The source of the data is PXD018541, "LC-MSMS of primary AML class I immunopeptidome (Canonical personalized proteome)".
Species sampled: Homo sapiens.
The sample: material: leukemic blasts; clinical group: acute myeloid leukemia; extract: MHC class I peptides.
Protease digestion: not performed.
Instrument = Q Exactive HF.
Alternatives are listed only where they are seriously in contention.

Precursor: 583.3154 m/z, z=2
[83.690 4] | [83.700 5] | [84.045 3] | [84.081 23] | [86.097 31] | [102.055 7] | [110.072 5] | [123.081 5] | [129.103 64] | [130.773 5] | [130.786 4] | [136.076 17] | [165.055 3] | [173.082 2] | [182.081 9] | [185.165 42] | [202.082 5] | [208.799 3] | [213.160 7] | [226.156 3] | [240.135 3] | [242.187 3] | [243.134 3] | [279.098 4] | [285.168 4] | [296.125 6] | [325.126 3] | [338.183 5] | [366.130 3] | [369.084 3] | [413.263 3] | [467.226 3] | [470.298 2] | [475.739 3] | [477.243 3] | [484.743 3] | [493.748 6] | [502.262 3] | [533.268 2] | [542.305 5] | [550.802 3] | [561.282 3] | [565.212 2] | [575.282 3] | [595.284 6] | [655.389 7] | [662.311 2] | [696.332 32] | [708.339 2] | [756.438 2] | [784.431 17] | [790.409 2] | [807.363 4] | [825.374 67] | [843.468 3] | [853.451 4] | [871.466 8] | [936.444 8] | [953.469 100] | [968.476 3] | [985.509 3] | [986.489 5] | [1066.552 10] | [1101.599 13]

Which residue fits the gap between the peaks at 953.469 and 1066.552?
A gap of 113.083 fits leucine or isoleucine (L/I), residue mass 113.084.

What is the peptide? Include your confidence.
1. VIKETQERY (prob. 99%)

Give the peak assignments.
84.045 → E-H2O immonium
84.081 → K-NH3 immonium
86.097 → L/I immonium
102.055 → E immonium
136.076 → Y immonium
182.081 → y1
185.165 → a2
213.160 → b2
242.187 → IK internal
338.183 → y2
467.226 → y3
470.298 → b4
477.243 → y7(2+)
595.284 → y4
696.332 → y5
807.363 → y6-H2O
825.374 → y6
936.444 → y7-NH3
953.469 → y7
1066.552 → y8

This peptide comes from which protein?
Bromodomain-containing protein 8 (BRD8, Q9H0E9), residues 111 to 119.

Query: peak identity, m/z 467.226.
m/z 467.226: y3, the last 3 residues (ERY), charge 1+.

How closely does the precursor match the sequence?
Error +2.0 ppm vs. calculated m/z 583.3142.